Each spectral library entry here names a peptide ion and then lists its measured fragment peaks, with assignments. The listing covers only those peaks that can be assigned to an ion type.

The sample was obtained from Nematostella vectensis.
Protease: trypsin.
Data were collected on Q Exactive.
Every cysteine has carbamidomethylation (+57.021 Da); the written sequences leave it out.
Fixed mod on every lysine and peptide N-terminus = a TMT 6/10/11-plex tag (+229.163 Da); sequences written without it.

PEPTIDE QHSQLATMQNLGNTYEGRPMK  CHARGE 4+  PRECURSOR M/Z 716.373
101.071 : 25 Q immonium
104.053 : 13 M immonium
110.071 : 11 H immonium
136.075 : 7 Y immonium
216.097 : 8 SQ internal
230.169 : 71 tag ion
243.108 : 11 QN internal
260.105 : 8 MQ internal
358.227 : 13 b1
376.274 : 31 y1
495.286 : 28 b2
564.308 : 17 b3-H2O
582.318 : 20 b3
604.367 : 25 y3
682.380 : 22 a4
692.366 : 67 b4-H2O
710.375 : 100 b4
795.464 : 29 a5
817.490 : 21 y5
823.460 : 81 b5
894.497 : 51 b6
977.534 : 83 b7-H2O
995.544 : 15 b7
1210.640 : 10 y8
1324.680 : 12 y9
1364.682 : 7 y10-NH3
1381.705 : 88 y10
1494.787 : 34 y11
1591.790 : 10 y12-NH3
1608.830 : 50 y12
1719.862 : 28 y13-NH3
1736.886 : 30 y13
1867.928 : 15 y14
1951.949 : 9 y15-NH3
1968.979 : 16 y15
Probability correct: 99%

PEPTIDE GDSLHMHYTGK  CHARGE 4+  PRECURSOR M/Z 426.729
104.053 : 2 M immonium
110.071 : 100 H immonium
136.075 : 83 Y immonium
237.122 : 3 YT-CO internal
241.111 : 7 HM-CO internal
265.117 : 1 YT internal
269.106 : 13 HM internal
273.133 : 2 HY-CO internal
287.191 : 1 b1
301.128 : 4 HY internal
336.501 : 2 b7+++
376.274 : 11 y1
402.217 : 16 b2
406.164 : 2 HMH internal
432.168 : 1 MHY internal
433.296 : 45 y2
461.254 : 7 a3
471.239 : 2 b3-H2O
516.332 : 3 y3-H2O
534.343 : 26 y3
574.338 : 8 a4
584.321 : 2 b4-H2O
602.333 : 22 b4
679.394 : 3 y4-H2O
697.405 : 7 y4
711.396 : 9 a5
739.391 : 45 b5
816.454 : 3 y5-H2O
834.466 : 4 y5
842.435 : 4 a6
870.431 : 20 b6
979.493 : 6 a7
1007.490 : 7 b7
1084.552 : 4 y7-H2O
1102.561 : 1 y7
Probability correct: 99%

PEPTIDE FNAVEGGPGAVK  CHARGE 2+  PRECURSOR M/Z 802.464
230.169 : 100 tag ion
349.242 : 13 a1
376.274 : 57 y1
377.237 : 23 b1
463.285 : 4 a2
475.343 : 18 y2
491.280 : 26 b2
534.321 : 18 a3
546.379 : 6 y3
562.317 : 41 b3
633.389 : 9 a4
661.384 : 33 b4
700.452 : 30 y5
757.474 : 16 y6
762.431 : 6 a5
790.427 : 33 b5
814.494 : 42 y7
847.446 : 12 b6
904.469 : 23 b7
925.527 : 7 y8-H2O
943.537 : 27 y8
1042.606 : 14 y9
1058.542 : 8 b9
1101.583 : 6 a10
1113.642 : 9 y10
1129.582 : 15 b10
1227.687 : 12 y11
1228.648 : 10 b11
Probability correct: 99%